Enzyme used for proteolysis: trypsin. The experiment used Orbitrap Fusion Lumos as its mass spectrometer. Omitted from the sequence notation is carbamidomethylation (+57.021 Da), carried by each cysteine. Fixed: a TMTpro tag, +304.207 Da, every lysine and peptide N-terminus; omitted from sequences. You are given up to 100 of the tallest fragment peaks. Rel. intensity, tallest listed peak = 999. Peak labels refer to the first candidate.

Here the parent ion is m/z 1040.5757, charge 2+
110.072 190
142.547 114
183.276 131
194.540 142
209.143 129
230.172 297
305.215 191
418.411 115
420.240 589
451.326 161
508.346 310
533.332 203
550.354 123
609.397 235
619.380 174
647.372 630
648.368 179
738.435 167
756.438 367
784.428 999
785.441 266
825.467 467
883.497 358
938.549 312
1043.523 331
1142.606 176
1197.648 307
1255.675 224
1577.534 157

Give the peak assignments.
b4 784.428
b3 647.372
b1 420.240
y5 825.467
a4 756.438
b5 883.497
b6 1043.523
y6 938.549
y2 508.346
y8 1197.648
y3 609.397
b8 1255.675
b2 533.332
whole tag 305.215
Imm-H 110.072
b7 1142.606
a3 619.380
y4 738.435
y1 451.326

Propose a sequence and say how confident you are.
DLNHVCVISETGK
Confidence: 0.99
Lower-ranked matches: none close